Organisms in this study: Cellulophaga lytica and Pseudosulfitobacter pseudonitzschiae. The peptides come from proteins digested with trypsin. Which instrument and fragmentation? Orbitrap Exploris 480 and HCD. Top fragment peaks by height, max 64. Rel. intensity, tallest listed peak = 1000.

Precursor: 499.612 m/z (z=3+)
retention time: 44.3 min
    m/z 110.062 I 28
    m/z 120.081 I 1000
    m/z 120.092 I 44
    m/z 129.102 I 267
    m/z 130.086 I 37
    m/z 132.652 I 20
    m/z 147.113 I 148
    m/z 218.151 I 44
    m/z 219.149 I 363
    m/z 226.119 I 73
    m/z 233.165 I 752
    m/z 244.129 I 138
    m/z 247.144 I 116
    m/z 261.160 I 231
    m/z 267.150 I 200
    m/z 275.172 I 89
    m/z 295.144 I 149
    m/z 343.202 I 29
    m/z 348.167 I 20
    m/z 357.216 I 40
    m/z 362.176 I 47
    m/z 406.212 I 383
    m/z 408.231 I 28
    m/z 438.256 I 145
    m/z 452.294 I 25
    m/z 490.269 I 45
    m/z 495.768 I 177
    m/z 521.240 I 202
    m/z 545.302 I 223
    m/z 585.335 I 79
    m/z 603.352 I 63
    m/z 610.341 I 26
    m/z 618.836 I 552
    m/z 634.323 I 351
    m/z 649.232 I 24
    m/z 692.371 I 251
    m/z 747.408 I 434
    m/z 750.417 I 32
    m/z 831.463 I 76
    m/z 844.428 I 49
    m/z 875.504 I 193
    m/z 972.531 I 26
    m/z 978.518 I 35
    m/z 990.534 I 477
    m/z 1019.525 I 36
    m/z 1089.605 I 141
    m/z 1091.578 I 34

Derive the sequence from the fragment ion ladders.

Neutral mass 1495.814 Da (precursor m/z 499.612, 3+).

Reading the y ions from the C-terminus, with water plus a proton (19.018) as the start:
y1 147.113: +128.095 = K
y2 218.151: +71.038 = A
y3 275.172: +57.021 = G
y4 406.212: +131.040 = M
y5 521.240: +115.028 = D
y6 634.323: +113.083 = L/I
y7 747.408: +113.085 = L/I
y8 875.504: +128.096 = K
y9 990.534: +115.030 = D
y10 1089.605: +99.071 = V
The last y ion falls 407.22 short of MH+, which corresponds to a stretch that the mass alone does not identify

b ladder from the N-terminus, baseline proton = 1.007:
b2 261.160: +260.153 = maybe F + L/I; order not shown
b3 408.231: +147.071 = F
b ion 750.417: +342.186 = maybe R + W; order not shown

Putting the steps together: [260.153 Da]FVDKLLDMGAK. This is not a full sequence. Mass does not tell L from I, so L stands for either.

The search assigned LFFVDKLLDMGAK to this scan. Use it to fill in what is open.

260.153 Da is LF, whose residues add up to 260.152.
Its calculated mass is 1495.811 Da, and the precursor gives 1495.814.

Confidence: almost certain
Fragment assignments:
- Imm-F, 120.081
- y1-H2O, 129.102
- y1-NH3, 130.086
- y1, 147.113
- y2, 218.151
- internal FV-CO, 219.149
- a2, 233.165
- internal DK, 244.129
- internal FV, 247.144
- b2, 261.160
- internal FF-CO, 267.150
- y3, 275.172
- internal FF, 295.144
- internal DKL, 357.216
- y4, 406.212
- b3, 408.231
- y8++, 438.256
- internal FVDK, 490.269
- y9++, 495.768
- y5, 521.240
- y10++, 545.302
- y11++, 618.836
- y6, 634.323
- y12++, 692.371
- y7, 747.408
- b6, 750.417
- y8, 875.504
- y9, 990.534
- y10, 1089.605